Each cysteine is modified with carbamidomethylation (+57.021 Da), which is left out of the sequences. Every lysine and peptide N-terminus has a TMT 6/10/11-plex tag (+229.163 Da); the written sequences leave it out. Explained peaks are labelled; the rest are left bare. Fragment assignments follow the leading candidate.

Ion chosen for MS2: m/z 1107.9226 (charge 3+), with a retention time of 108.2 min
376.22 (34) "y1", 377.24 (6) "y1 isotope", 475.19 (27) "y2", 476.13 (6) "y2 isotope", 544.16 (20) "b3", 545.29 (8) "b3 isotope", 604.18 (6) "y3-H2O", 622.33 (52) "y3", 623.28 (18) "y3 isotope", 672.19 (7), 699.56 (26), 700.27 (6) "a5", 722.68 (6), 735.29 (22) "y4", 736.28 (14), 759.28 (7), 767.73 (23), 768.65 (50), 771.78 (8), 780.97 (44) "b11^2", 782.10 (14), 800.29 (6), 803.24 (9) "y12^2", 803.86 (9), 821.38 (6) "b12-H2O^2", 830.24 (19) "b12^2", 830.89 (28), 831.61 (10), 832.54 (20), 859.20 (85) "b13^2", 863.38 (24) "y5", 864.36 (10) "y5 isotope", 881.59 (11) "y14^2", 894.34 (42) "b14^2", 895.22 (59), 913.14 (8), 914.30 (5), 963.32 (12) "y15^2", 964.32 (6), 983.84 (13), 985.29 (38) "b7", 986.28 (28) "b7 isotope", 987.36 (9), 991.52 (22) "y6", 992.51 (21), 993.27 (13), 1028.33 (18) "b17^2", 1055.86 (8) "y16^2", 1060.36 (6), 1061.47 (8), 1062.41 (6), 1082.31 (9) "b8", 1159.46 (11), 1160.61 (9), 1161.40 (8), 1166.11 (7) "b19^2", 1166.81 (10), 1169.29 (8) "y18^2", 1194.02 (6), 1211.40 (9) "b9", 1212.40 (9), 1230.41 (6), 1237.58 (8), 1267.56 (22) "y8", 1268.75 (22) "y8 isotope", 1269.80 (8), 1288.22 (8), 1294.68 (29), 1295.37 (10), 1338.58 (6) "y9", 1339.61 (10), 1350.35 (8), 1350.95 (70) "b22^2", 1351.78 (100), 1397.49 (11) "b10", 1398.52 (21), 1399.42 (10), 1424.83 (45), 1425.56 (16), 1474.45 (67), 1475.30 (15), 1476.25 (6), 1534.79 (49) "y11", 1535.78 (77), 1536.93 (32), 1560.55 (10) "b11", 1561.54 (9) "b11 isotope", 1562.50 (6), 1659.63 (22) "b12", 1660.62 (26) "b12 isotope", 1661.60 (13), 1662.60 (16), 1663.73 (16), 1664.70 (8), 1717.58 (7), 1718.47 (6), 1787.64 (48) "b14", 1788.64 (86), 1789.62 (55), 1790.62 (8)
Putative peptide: QGEPSEQPEWYVGAPVAYIQQIFVK
Certainty: 0.99
Molecular formula: C150[13C]8H235N33[15N]2O43
Share of listed intensity explained: 45%
Backbone bonds with an ion: 17 of 24

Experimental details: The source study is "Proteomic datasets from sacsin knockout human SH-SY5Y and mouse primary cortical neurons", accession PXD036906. Species: Mus musculus. Protease for the digest: trypsin. Peptides were fragmented with CID. Fragment masses are of low resolution, good to about 0.5 m/z.